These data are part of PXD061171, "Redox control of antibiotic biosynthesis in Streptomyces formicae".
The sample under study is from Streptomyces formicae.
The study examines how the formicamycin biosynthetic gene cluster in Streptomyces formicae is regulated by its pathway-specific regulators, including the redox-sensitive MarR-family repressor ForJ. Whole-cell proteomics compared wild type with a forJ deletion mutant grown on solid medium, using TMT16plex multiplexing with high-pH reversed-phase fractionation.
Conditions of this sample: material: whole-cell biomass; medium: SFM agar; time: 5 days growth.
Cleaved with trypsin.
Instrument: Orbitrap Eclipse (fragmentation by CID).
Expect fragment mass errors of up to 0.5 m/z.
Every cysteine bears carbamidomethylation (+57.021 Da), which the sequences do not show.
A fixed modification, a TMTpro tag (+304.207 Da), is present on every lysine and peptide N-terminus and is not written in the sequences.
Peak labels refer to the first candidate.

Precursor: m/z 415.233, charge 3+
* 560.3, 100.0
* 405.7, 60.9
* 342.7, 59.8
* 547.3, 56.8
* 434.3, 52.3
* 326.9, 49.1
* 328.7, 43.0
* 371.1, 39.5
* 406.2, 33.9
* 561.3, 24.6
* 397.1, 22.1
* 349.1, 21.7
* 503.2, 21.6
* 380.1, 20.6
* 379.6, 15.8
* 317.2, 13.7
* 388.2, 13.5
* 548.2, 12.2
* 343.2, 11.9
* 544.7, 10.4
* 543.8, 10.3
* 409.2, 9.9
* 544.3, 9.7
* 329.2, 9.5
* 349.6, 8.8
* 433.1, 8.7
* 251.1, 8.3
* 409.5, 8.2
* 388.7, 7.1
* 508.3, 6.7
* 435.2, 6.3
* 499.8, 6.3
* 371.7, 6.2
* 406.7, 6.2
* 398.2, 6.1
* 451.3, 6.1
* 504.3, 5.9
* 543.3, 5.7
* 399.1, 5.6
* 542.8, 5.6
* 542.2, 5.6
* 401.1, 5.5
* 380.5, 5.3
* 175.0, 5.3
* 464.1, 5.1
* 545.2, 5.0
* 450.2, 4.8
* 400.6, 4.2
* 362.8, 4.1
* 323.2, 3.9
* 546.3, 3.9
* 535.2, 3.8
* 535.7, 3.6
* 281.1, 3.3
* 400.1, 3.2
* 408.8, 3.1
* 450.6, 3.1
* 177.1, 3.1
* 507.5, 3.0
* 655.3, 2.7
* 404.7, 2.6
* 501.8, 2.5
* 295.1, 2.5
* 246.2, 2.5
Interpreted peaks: 175.0 y1 +R; 246.2 y2 +A; 317.2 y3 +A; 503.2 y4 +W; 560.3 y5 +G; 349.1 y6²⁺ +H; 405.7 y7²⁺ +L; 434.3 b1 +E; 547.3 b2 +L; 342.7 b3²⁺ +H; 371.1 b4²⁺ +G; 409.2 p-H2O³⁺; 435.2 b1 M+1; 504.3 y4 M+1; 548.2 b2 M+1; 561.3 y5 M+1
Match: ELHGWAAR
Chance of being right: 99%
Mods: only the fixed ones
Molecular formula: C50[13C]7H87N15[15N]2O14
Theoretical neutral mass: 1242.6794 Da
Intensity explained: 53%
Cleavages seen: 7 of 7
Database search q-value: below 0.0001
Protein match: Ferric iron reductase (KY5_7366, A0A291QLN1)
Residues: 191-198
Precursor neutral mass: 1242.677 Da